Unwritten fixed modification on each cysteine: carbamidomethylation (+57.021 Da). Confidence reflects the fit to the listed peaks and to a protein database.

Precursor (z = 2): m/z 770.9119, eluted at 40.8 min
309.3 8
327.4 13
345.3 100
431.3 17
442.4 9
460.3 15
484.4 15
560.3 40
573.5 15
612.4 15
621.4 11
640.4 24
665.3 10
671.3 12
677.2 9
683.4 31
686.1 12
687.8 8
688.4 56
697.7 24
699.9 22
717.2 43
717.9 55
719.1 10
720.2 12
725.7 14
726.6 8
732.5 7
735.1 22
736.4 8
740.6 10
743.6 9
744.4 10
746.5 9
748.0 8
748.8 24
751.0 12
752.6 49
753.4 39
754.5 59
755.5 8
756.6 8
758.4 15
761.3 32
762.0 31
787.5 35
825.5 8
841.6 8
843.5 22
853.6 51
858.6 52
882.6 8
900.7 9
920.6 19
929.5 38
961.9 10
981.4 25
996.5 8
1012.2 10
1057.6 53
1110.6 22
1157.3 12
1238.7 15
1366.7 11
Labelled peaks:
  431.3 y3+
  484.4 b5+
  560.3 y4+
  612.4 b6+
  621.4 y11++
  683.4 b7+
  686.1 y12++
  688.4 y5+
  736.4 b8-H2O+
  754.5 b8+
  755.5 b8+ M+1
  787.5 y6+
  825.5 a9+
  853.6 b9+
  858.6 y7+
  929.5 y8+
  1057.6 y9+
  1110.6 b11+
  1238.7 b12+
  1366.7 b13+
Possible identities:
* VAEAIQAAVQEQQR (90%)
Elemental formula: C64H109N21O23 | Calculated monoisotopic mass: 1539.8005 Da | Precursor mass error: +5.7 ppm | Intensity explained: 40% | Cleavages seen: 11 of 13 | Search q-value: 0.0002 | Protein: Coiled-coil domain-containing protein 91 (Ccdc91, Q9D8L5) | Location: 352-365 | Protein's organism: Mus musculus | Observed mass: 1539.809 Da

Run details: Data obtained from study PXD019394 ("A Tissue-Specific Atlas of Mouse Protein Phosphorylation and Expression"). Organism: Mus musculus. Sample details: run type: fraction series; material: brain; extract: whole proteome, in-gel tryptic digest; fraction: 7. Cleavage enzyme: trypsin. For these measurements the instrument was LTQ Orbitrap and fragmentation was done by CID. Low-resolution MS/MS; allow 0.5 m/z on fragment masses.